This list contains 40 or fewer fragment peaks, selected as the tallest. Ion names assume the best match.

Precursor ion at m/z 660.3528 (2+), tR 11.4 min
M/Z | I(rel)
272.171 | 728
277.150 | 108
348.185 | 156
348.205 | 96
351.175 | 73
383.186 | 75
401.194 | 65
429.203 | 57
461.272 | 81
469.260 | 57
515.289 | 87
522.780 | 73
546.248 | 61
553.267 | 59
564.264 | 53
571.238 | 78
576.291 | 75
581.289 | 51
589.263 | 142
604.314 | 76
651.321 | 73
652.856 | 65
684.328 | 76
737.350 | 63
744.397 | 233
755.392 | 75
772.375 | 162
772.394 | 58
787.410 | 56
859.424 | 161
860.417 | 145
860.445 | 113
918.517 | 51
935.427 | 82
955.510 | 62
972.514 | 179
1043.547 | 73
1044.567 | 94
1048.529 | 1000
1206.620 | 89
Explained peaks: 272.171 = y_2 +PR, 515.289 = y_4 +KD, 744.397 = y_6 +TQ, 859.424 = y_7 +D, 972.514 = y_8 +I, 1043.547 = y_9 +A, 1206.620 = y_10 +Y, 277.150 = b_2 +IY, 348.185 = b_3 +A, 461.272 = b_4 +I, 1048.529 = b_9, 787.410 = b_7-H2O
Top hit: IYAIDTQKDPR, almost certain, 99%
Molecular formula: C58H94N16O19; Share of listed intensity explained: 57%; Neutral mass: 1318.691 Da

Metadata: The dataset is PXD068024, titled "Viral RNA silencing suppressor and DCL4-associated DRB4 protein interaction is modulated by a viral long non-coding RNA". The sample comes from Nicotiana benthamiana. Conditions of this sample: material: leaf; treatment: TurboID-EYFP-p14 (bait); extract: streptavidin enrichment of biotinylated proteins; dose: 200 µM biotin; time: 40 h post-infiltration plus 6 h biotin; method: timsTOF Pro 2, DDA. Protease for the digest: trypsin.